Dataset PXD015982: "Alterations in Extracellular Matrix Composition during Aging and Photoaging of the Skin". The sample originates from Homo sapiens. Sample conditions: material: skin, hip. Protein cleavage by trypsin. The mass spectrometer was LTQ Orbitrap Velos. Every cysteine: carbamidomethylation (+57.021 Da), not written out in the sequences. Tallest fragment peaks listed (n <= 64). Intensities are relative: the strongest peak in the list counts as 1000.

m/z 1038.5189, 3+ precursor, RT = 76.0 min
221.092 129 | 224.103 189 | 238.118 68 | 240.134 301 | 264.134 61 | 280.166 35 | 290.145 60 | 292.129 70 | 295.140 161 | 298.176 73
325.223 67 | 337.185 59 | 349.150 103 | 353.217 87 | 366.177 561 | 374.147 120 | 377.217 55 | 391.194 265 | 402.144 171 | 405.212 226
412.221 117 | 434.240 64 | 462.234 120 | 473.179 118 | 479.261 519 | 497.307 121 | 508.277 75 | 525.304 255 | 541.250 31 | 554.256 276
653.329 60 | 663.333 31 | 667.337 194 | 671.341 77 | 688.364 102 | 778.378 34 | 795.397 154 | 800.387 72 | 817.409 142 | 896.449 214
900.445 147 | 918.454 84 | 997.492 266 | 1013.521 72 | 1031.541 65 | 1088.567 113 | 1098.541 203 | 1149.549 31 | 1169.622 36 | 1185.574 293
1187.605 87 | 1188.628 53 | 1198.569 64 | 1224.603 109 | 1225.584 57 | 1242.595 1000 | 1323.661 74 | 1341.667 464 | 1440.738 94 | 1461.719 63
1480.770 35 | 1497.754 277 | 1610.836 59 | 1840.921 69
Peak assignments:
1242.595: y11
1341.667: y12
1185.574: y10
1497.754: y14
554.256: y4
391.194: y3
525.304: PLSNL internal
405.212: QLY internal
896.449: y7
1098.541: y9
667.337: y5
402.144: b4
795.397: y6
374.147: a4
473.179: b5
412.221: PLSN internal
688.364: PLSNLY internal
1440.738: y13
353.217: AALP internal
671.341: y12++
1323.661: y12-H2O
298.176: PLS internal
1840.921: y17
290.145: y2
1610.836: y15
1225.584: y11-NH3
280.166: PLS-H2O internal
Candidates:
1) GCP(ox)AALPLSNLYETLGVVGSTTTQLYTDR (likely)
Observed mass: 3112.535 Da